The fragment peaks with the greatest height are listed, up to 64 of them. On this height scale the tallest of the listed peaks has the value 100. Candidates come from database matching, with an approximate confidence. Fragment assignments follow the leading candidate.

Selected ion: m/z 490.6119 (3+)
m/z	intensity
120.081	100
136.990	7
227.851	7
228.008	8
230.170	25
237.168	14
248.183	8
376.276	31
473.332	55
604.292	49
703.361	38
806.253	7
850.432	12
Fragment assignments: 120.081: Imm-F, 230.170: intact tag, 237.168: y2++, 376.276: y1, 473.332: y2, 604.292: b3, 703.361: b4, 850.432: b5
Interpretation: [+229.1629]-NMEVFFPK[+229.1629], near certain
Modifications: a TMT 6/10/11-plex tag on the N-terminus and a TMT 6/10/11-plex tag on K8
Precursor mass error: -1.0 ppm
Intensity explained: 90%
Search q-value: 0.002
Neutral mass: 1468.814 Da
Order not shown by the fragments: N1-E3

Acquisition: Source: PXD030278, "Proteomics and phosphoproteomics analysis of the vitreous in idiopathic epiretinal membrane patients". The analysed material came from Homo sapiens. Vitreous lysed with protease and phosphatase inhibitors, acetone-precipitated, trypsin-digested, TMT-labelled, high-pH RP fractionated into 9 fractions, IMAC phosphopeptide enrichment; nanoLC-MS/MS on Orbitrap Exploris 480 with FAIMS, DDA HCD. The sample: material: vitreous humor. Protein digestion was performed with trypsin. Acquired on Orbitrap Exploris 480 with HCD.